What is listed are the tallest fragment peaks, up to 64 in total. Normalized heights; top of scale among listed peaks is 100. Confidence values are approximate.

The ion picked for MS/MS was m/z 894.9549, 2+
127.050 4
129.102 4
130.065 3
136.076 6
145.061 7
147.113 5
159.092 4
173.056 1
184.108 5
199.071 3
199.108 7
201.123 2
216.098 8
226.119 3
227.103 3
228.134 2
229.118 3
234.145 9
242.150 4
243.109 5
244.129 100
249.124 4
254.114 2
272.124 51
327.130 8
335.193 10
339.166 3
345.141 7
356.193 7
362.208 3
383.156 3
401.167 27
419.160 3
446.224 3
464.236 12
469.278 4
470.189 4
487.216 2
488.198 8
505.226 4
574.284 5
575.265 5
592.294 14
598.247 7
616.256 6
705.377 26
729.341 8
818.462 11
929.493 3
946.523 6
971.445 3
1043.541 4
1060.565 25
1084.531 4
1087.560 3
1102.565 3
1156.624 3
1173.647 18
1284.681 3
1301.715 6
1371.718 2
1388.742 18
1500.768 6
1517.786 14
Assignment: (cam)-DVESQINQILQETSK (confidence 0.80); D(cam)VESQINQILQETSK (confidence 0.10)
Same sequence; the site is what is uncertain.
Taxon: Acetivibrio thermocellus; Precursor neutral mass: 1787.895 Da
Ion assignments for the leading candidate:
y1: 147.113
y2: 234.145
y3: 335.193
y4: 464.236
y5: 592.294
y6: 705.377
y7: 818.462
y8: 946.523
y9: 1060.565
y10: 1173.647
y11: 1301.715
y12: 1388.742
y13: 1517.786
b1: 173.056
b2: 272.124
b3: 401.167
b4: 488.198
b5: 616.256
b6: 729.341
b8: 971.445
b9: 1084.531
y1-H2O: 129.102
y4-H2O: 446.224
y5-H2O: 574.284
y5-NH3: 575.265
y8-NH3: 929.493
y9-NH3: 1043.541
y10-NH3: 1156.624
y11-NH3: 1284.681
y12-NH3: 1371.718
b2-H2O: 254.114
b3-H2O: 383.156
b4-H2O: 470.189
b5-H2O: 598.247
a1: 145.061
a2: 244.129
VE-CO internal: 201.123
SQ internal: 216.098
IN internal: 228.134
VE internal: 229.118
QI internal: 242.150
NQ internal: 243.109
ESQ-H2O internal: 327.130
ESQ internal: 345.141
QIN internal: 356.193
INQI internal: 469.278

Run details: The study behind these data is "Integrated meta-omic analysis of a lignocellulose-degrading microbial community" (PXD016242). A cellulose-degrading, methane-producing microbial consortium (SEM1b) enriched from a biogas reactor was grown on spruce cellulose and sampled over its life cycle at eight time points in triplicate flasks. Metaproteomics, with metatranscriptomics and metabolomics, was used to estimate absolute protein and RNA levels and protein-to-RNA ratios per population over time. Recorded for this sample: organism: SEM1b microbial consortium (Ruminiclostridium thermocellum, Coprothermobacter proteolyticus, Methanothermobacter thermautotrophicus and others); material: cells from culture; medium: spruce cellulose medium; time: 38 h. Enzyme: trypsin. The fragmentation method was HCD, and the measurements were made on Q Exactive.